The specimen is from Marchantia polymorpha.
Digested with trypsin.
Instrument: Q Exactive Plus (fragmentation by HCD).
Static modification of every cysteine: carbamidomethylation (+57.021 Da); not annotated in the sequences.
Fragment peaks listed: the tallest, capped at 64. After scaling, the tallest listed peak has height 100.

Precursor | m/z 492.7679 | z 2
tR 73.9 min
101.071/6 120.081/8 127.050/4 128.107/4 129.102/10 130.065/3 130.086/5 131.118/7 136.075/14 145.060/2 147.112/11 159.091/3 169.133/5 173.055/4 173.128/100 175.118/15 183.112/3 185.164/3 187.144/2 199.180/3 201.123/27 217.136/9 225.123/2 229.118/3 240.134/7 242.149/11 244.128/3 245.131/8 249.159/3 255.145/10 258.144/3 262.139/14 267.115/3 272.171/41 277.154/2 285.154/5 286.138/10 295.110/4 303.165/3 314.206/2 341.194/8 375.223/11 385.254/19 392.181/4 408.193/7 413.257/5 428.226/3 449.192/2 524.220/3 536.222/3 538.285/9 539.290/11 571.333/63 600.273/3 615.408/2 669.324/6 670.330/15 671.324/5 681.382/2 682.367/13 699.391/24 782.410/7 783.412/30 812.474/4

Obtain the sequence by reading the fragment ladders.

Since the precursor at m/z 492.7679 has charge 2+, its neutral mass is 983.521 Da.

For the y series, read from the C-terminus and start from water plus a proton (19.018):
y1 175.118: +156.100 = R
y2 272.171: +97.053 = P
y3 385.254: +113.083 = L/I
y4 571.333: +186.079 = W
y5 699.391: +128.058 = Q
y6 812.474: +113.083 = L/I
From the last y ion to the whole peptide (MH+): 172.05 = a gap that fits D + G (order open)

From a start of one proton (1.007), the b ions read from the N-terminal end:
b2 173.055: +172.048 = a gap that fits D + G (order open)
b3 286.138: +113.083 = L/I
b5 600.273: +314.135 = a gap that fits Q + W (order open)
MH+ minus water minus the last b ion: 366.24 = a stretch that the mass alone does not identify

Together the steps give <172.048>LQWLPR, with each open stretch written as its mass. I and L are not distinguished.

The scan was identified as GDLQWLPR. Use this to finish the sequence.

- GD: calculated 172.048, observed 172.048
Calculated mass 983.519 Da; observed 983.521 Da.

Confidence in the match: very strong, 99%
Matched peaks:
Q immonium	101.071
a2	145.060
W immonium	159.091
b2	173.055
y1	175.118
y2-NH3	255.145
a3	258.144
y2	272.171
b3	286.138
y3	385.254
int(LQW)	428.226
y4	571.333
b5	600.273
y5-NH3	682.367
y5	699.391
y6	812.474